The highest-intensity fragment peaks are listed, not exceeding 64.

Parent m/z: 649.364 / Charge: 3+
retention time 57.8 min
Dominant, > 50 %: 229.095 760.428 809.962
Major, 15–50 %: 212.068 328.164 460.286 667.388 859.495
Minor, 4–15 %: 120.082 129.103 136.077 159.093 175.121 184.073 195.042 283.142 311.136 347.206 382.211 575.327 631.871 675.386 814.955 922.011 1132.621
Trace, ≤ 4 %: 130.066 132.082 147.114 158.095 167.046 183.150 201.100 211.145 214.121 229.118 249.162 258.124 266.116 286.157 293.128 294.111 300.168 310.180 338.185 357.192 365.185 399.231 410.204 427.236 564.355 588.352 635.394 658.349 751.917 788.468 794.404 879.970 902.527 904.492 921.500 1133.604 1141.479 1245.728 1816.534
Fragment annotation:
y1: 175.121
y2: 338.185
y4: 564.355
y5: 635.394
y7^2: 460.286
y9^2: 575.327
y10^2: 631.871
y11^2: 667.388
y12^2: 760.428
y13^2: 809.962
y14^2: 859.495
b2: 229.095
b3: 328.164
b4: 427.236
y1-NH3: 158.095
y7-NH3: 902.527
y9-NH3: 1132.621
y12-NH3^2: 751.917
b2-NH3: 212.068
b3-NH3: 311.136
b4-NH3: 410.204
a2: 201.100
a3: 300.168
internal NV: 214.121
internal WA: 258.124
internal VW: 286.157
immonium Y: 136.077
immonium W: 159.093
Matches:
  NNVVWALTEQRALLYR - firm
Theoretical neutral mass: 1945.0534 Da; Explained intensity: 80%; Protein: Tectonin beta-propeller repeat-containing protein 2 (TECPR2, O15040); Observed mass: 1945.070 Da

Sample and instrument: organism=Homo sapiens. The peptides result from digestion with trypsin. Fragmentation technique: HCD.